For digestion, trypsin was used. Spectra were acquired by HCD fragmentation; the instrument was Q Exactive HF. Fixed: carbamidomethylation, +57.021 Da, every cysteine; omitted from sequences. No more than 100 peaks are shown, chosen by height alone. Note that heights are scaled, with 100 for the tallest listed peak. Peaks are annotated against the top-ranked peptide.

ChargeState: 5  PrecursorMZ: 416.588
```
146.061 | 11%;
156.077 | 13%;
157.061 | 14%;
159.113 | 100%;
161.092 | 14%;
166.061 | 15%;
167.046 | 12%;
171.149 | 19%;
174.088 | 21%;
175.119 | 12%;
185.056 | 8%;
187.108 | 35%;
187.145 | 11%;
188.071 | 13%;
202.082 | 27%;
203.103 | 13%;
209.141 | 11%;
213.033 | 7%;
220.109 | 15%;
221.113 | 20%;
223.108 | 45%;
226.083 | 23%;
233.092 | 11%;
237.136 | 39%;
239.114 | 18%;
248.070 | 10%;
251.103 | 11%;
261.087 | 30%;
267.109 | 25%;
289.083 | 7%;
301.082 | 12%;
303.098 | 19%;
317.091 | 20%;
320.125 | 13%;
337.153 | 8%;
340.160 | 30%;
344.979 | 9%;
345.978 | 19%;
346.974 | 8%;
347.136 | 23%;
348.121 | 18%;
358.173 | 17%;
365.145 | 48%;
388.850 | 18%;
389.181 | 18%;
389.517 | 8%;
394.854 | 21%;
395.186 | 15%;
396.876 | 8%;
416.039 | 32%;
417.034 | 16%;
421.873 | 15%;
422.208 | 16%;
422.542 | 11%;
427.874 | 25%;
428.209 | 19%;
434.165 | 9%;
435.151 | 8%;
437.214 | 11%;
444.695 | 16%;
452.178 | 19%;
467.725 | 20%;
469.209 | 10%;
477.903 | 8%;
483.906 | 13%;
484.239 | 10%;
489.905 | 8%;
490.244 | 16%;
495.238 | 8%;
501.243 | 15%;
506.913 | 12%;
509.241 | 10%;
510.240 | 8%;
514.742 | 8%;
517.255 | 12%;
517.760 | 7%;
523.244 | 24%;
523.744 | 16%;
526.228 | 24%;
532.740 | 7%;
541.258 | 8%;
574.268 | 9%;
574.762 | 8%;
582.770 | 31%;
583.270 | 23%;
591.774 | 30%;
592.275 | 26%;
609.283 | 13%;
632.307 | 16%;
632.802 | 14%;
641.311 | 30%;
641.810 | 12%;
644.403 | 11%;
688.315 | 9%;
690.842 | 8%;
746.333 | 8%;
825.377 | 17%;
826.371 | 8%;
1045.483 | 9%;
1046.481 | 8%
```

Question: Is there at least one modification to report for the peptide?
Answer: The answer is no.

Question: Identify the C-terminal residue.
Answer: It is threonine (T).

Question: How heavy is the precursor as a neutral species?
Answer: The calculation (m/z − 1.00728) × 5 returns 2077.904 Da.

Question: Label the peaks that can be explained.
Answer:
- 221.113: y2
- 358.173: y3
- 746.333: y6
- 1045.483: y9
- 523.244: y9^2
- 591.774: y10^2
- 394.854: y10^3
- 641.311: y11^2
- 427.874: y11^3
- 690.842: y12^2
- 489.905: y13^3
- 202.082: b2
- 365.145: b3
- 452.178: b4
- 203.103: y2-18
- 340.160: y3-18
- 239.114: y4-18^2
- 582.770: y10-18^2
- 632.307: y11-18^2
- 185.056: b2-17
- 347.136: b3-18
- 348.121: b3-17
- 434.165: b4-18
- 435.151: b4-17
- 174.088: a2
- 337.153: a3
- 437.214: internal HEGL
- 526.228: internal HNHH
- 395.186: y10^3 13C
- 428.209: y11^3 13C
- 523.744: y9^2 13C
- 583.270: y10-18^2 13C
- 592.275: y10^2 13C
- 641.810: y11^2 13C
- 1046.481: y9 13C

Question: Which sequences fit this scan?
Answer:
  NSYSCSVVHEGLHNHHTT	99%

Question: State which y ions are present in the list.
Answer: y2, y3, y6, y9, y10, y11, y12 and y13.

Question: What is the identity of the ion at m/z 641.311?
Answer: The peak at m/z 641.311 is y11^2: the last 11 residues (VHEGLHNHHTT), charge 2+.

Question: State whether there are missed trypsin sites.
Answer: Count: 0.